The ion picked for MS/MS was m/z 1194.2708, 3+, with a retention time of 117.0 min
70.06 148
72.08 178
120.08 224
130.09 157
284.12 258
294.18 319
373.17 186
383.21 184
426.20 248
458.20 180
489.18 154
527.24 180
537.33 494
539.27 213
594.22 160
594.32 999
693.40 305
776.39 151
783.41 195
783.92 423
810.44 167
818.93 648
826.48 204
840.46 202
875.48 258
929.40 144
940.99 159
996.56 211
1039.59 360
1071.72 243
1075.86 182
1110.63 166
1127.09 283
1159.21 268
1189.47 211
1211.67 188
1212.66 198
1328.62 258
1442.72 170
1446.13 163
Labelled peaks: 70.06 Imm-P | 72.08 Imm-V | 120.08 Imm-F | 130.09 y1-17 | 284.12 internal-PAD | 294.18 y2 | 426.20 internal-PADAA | 537.33 b5 | 594.32 y6 | 693.40 y7 | 776.39 y15-18(2+) | 826.48 b8 | 840.46 y8 | 996.56 y10 | 1039.59 b11 | 1110.63 b12 | 1211.67 b13 | 1212.66 b13 isotope | 1328.62 y13
Sequences that fit:
1) LPVVQFAAGGVATPADAALMMQLGC(cam)DGVFVGSGVFK [90%]
Modified residues: carbamidomethylation on C25
Chemical formula: C161H254N40O46S3
Calculated mass: 3579.7928 Da
Precursor error: -0.6 ppm
Matched intensity: 52%
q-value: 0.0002
Residues the ladder does not order: L1-Q5, F6-A8, G9-V11, P14-L23, G24-D26, G27-V28, G31-V34, F35-K36

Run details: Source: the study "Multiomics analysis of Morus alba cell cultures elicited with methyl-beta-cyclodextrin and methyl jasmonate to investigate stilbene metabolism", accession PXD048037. The specimen is from Morus alba. Conditions of this sample: material: suspension culture cells; extract: total protein, phenol extraction, tryptic digest; time: 72 h. Peptides were produced with trypsin as the protease. MS/MS on 6550 iFunnel Q-TOF LC/MS, fragmentation by CID.